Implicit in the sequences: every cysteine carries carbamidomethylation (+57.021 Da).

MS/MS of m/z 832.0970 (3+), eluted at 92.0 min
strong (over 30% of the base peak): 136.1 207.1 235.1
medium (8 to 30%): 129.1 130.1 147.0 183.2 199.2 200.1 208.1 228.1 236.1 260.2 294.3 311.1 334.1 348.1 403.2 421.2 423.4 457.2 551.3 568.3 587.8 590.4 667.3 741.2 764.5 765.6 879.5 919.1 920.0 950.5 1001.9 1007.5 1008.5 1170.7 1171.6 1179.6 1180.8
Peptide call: SFLNPVPHVSFVYGADNVQYLK
Confidence: 0.99
Modified residues: none
Molecular formula: C118H172N28O32
Theoretical neutral mass: 2493.2692 Da
Error: -0.0 ppm
Intensity explained: 57%
Backbone bonds with an ion: 12 of 21
Source protein: Probable malate:quinone oxidoreductase (mqo, A0QVL2)
Species: Mycolicibacterium smegmatis
Annotation:
m/z 129.1: y1-H2O
m/z 136.1: immonium Y
m/z 147.0: y1
m/z 207.1: a2
m/z 235.1: b2
m/z 260.2: y2
m/z 348.1: b3
m/z 423.4: y3
m/z 551.3: y4
m/z 764.5: y6
m/z 879.5: y7
m/z 919.1: y16(2+)
m/z 950.5: y8
m/z 1007.5: y9
m/z 1170.7: y10
m/z 1171.6: y10 13C

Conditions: The sample was taken from Mycolicibacterium smegmatis. Sample details: material: whole cells; medium: Middlebrook 7H9; time: mid-exponential phase (OD600 0.8); genotype: nagA deletion mutant. The enzyme used for digestion was trypsin. Spectra from Orbitrap Fusion. MS2 resolution: low (0.5 m/z tolerance).